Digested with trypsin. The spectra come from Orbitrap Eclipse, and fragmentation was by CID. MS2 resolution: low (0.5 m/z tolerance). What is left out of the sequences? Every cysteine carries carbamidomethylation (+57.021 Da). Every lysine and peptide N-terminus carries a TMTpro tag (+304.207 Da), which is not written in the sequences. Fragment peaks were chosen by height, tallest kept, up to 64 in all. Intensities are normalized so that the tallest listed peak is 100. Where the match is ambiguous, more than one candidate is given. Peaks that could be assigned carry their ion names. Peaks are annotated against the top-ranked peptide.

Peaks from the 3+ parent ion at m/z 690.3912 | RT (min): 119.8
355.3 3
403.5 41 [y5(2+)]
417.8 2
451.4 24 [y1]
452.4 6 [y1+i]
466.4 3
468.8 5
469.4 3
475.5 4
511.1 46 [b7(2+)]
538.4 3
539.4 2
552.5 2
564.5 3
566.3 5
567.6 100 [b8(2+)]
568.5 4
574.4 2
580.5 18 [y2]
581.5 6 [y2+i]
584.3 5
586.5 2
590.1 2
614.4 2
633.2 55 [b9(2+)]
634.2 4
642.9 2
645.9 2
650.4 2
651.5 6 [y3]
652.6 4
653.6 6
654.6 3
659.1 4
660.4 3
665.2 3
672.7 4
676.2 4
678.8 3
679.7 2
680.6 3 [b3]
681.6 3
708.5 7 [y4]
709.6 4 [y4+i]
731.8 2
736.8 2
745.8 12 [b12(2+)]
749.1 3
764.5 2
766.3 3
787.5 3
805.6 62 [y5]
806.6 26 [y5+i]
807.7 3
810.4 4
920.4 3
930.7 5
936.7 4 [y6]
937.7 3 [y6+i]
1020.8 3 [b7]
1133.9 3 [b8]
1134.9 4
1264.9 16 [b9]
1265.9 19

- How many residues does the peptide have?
  14 amino acid residues.

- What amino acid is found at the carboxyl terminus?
  Lysine (K)

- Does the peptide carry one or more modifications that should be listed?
  No modifications to list.

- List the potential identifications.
  EVFPTAALMPGAEK
Estimated confidence: firm, 99%

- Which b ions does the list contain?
  b3, b7, b8, b9 and b12.

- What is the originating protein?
  Pseudouridine-5'-phosphatase (PUDP, Q08623), residues 84 to 97.

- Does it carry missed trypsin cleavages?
  None.

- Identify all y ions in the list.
  y1, y2, y3, y4, y5 and y6.